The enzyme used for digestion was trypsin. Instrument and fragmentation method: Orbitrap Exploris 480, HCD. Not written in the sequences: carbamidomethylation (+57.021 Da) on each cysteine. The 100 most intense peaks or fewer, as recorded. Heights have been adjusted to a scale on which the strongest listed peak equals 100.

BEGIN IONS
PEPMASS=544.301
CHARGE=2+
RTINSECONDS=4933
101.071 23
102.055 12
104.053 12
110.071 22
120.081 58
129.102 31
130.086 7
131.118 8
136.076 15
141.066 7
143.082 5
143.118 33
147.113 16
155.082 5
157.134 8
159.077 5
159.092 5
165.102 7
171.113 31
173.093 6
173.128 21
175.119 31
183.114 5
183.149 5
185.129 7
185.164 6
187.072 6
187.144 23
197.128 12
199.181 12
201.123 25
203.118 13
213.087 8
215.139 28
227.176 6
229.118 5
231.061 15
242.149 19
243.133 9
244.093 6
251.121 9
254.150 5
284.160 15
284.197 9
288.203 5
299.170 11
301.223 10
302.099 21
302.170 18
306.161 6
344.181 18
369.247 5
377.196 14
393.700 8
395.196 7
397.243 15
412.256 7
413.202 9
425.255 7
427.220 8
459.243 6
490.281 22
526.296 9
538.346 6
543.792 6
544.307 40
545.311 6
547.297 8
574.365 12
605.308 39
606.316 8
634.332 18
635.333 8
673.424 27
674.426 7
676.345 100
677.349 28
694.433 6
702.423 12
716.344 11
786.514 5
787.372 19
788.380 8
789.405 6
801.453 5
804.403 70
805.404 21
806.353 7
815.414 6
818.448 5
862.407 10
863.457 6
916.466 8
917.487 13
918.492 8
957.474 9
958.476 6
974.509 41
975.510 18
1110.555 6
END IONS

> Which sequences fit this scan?
LGLQADLAMR
Conf.: secure
Other possibilities: nothing close

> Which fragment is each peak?
imm. Q = 101.071, imm. M = 104.053, a2 = 143.118, b2 = 171.113, y1 = 175.119, b3 = 284.197, internal-GLQ = 299.170, y2 = 306.161, y3 = 377.196, y7-H2O²⁺ = 393.700, b4 = 412.256, y8²⁺ = 459.243, y4 = 490.281, y5 = 605.308, y5 M+1 = 606.316, y6 = 676.345, y6 M+1 = 677.349, y7-NH3 = 787.372, y7-NH3 M+1 = 788.380, y7 = 804.403, y7 M+1 = 805.404, y8 = 917.487, y8 M+1 = 918.492, y9-NH3 = 957.474, y9-NH3 M+1 = 958.476, y9 = 974.509, y9 M+1 = 975.510

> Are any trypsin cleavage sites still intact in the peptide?
There are none.

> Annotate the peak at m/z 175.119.
Ion y1 is the peak at m/z 175.119: the last residue (R), charge 1+.

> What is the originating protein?
Pyrroline-5-carboxylate reductase (proC1, Q1MDM9, Rhizobium johnstonii), residues 199 to 208; number of other genes with the same peptide: 1.

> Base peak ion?
The peak at m/z 676.345 is the ion y6, which here means the last 6 residues (ADLAMR), charge 1+.